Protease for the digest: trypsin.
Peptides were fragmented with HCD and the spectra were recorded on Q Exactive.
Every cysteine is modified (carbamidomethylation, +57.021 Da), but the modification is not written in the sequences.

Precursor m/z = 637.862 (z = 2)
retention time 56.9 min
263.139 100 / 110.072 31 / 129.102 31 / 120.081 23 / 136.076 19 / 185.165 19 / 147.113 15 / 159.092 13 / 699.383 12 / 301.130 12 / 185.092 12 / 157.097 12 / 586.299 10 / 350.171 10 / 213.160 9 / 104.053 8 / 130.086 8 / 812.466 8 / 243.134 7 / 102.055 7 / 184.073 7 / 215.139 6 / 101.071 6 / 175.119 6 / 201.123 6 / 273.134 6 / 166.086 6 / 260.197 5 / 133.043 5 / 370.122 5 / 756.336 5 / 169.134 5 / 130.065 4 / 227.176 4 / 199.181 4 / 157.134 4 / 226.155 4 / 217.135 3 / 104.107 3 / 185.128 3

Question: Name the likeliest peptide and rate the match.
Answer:
1. HYTLALLLSPF	0.99

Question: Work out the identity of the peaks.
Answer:
Imm-H	110.072
Imm-F	120.081
Imm-Y	136.076
internal SP-CO	157.097
internal LA-CO	157.134
y(1)	166.086
internal SP	185.092
internal LA	185.128
internal LL-CO	199.181
internal LS	201.123
internal TL	215.139
internal LL	227.176
y(2)	263.139
a(2)	273.134
b(2)	301.130
y(3)	350.171
b(5)	586.299
b(6)	699.383
b(7)	812.466

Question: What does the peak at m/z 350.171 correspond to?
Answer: Assignment for m/z 350.171: y(3), i.e. the last 3 residues (SPF), charge 1+.